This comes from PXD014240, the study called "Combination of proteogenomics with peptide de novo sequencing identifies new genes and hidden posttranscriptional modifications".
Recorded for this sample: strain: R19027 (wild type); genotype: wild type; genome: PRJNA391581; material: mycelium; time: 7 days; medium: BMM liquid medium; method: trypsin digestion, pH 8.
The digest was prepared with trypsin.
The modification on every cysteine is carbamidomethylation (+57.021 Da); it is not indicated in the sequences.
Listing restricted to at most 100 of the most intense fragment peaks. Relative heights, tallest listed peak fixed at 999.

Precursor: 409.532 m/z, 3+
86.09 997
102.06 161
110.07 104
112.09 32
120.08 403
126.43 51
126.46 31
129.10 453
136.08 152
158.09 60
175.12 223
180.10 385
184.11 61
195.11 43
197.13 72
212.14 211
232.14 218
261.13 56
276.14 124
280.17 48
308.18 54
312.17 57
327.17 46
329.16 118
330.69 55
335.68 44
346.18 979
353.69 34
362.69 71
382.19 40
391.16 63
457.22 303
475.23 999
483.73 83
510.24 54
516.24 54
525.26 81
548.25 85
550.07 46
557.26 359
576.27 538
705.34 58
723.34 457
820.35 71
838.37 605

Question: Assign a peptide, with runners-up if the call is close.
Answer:
1. LM(+15.99)KDFTENGR | 0.99

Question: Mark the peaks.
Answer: y1 = 175.12, y2 = 232.14, y3 = 346.18, y4 = 475.23, y5 = 576.27, y6 = 723.34, y7 = 838.37, y8++ = 483.73, y9++ = 557.26, b2 = 261.13, b3++ = 195.11, y1-NH3 = 158.09, y3-NH3 = 329.16, y4-H2O = 457.22, y7-H2O = 820.35, y9-H2O++ = 548.25, b2-CH4SO = 197.13, internal M(+15.99)K = 276.14, internal M(+15.99)KD = 391.16, L/I immonium = 86.09, E immonium = 102.06, R-NH3 immonium = 112.09, F immonium = 120.08

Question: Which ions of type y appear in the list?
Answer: y1, y2, y3, y4, y5, y6, y7, y8 and y9.